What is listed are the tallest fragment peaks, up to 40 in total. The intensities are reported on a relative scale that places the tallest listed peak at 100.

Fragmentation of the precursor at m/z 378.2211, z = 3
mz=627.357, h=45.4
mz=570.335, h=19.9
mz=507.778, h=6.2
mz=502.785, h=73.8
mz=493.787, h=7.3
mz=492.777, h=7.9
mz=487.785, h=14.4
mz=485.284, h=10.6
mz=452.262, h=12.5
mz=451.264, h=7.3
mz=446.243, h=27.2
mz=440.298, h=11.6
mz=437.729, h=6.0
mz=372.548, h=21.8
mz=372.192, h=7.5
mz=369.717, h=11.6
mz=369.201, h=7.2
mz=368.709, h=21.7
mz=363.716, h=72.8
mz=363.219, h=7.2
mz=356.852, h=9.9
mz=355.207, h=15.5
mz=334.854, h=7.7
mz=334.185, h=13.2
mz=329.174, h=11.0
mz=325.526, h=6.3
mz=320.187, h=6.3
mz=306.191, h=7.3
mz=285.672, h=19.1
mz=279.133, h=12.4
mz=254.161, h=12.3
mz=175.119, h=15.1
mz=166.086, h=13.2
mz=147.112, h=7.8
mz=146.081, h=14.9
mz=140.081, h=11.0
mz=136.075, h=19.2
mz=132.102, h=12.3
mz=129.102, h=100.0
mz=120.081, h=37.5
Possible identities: {"RPTIKNEKF": 0.85}
Mods: none
Chemical formula: C51H85N15O14
Error: +1.3 ppm
Cleavages seen: 3 of 8
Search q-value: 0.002
Measured neutral mass: 1131.641 Da
Assignments:
120.081 → imm F
166.086 → y1+
254.161 → b2+
355.207 → b3+
372.548 → precursor-NH3+++
451.264 → b4-NH3+

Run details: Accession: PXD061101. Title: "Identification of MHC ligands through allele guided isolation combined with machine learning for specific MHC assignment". This sample is of Homo sapiens origin. Recorded for this sample: strain: LP-1; material: cell line MHC class I immunopeptides; extract: sequential acetonitrile elution (mix). The experiment did not involve protease digestion of the sample. Which instrument and fragmentation? Q Exactive and HCD.